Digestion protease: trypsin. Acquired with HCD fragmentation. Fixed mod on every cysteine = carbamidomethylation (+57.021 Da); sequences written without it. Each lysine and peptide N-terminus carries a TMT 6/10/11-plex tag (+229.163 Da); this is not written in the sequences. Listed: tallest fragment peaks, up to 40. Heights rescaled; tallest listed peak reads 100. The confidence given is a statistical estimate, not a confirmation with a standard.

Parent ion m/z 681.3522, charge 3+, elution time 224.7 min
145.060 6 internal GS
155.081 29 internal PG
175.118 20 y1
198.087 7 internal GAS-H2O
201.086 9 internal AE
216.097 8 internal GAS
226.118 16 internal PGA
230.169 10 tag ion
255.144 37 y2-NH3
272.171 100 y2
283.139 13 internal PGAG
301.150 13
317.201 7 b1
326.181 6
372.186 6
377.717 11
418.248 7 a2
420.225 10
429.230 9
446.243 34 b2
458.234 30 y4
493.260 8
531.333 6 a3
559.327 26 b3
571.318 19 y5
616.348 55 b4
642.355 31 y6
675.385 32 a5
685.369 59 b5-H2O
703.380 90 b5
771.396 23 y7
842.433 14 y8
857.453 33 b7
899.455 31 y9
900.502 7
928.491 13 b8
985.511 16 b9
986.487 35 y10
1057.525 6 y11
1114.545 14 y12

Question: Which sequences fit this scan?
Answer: {"SELGSPGAGASGAEALGEPR": "confident"}

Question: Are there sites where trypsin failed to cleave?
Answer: None.

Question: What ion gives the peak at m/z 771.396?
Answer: m/z 771.396 = y7; the last 7 residues (EALGEPR), charge 1+.

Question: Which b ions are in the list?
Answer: b1, b2, b3, b4, b5, b7, b8 and b9.

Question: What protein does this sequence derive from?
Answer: Kinesin-like protein KLP1 (KLP1, P46870), residues 489 to 508; number of other genes with the same peptide: 1.